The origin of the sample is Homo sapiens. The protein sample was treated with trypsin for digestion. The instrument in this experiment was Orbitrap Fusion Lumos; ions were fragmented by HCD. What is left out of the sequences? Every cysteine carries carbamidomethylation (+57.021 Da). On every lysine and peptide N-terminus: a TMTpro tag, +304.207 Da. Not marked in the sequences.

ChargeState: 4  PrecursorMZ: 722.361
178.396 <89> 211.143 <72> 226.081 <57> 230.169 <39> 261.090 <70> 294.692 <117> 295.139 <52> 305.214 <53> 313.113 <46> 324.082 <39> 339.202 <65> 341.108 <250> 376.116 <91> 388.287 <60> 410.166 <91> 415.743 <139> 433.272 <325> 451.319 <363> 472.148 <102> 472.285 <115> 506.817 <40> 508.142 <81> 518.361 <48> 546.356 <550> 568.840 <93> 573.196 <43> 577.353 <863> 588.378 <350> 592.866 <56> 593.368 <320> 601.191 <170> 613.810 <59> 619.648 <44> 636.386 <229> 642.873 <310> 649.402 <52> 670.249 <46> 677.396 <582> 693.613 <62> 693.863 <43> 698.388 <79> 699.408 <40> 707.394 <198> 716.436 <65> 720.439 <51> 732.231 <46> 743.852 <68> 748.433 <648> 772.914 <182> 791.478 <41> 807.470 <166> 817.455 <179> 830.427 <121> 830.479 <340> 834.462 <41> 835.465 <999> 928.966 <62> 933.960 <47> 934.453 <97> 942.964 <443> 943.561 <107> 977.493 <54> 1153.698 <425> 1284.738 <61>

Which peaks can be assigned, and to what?
835.465	b5+
577.353	y7++
748.433	b4+
677.396	b3+
546.356	b2+
1153.698	y7+
451.319	y1+
588.378	y2+
830.479	y4+
433.272	b1+
642.873	y8++
707.394	y9++
772.914	y10++
817.455	b5-H2O+
807.470	a5+
415.743	y4++
830.427	y11++
294.692	y2++
472.285	y5++
943.561	y5+
568.840	y7-NH3++
376.116	internal-DME
508.142	internal-PS(ph)QD
698.388	y9-H2O++
211.143	internal-PL
261.090	internal-ME
716.436	y3+
928.966	y13-H3PO4++
1284.738	y8+
977.493	y14-H3PO4++
305.214	tag ion
649.402	a3+
720.439	a4+
518.361	a2+
699.408	y3-NH3+

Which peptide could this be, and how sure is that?
QLMASPS(ph)QDMEMPLINQHK, probability 95%

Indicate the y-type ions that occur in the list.
y1, y2, y3, y4, y5, y7, y8, y9, y10 and y11.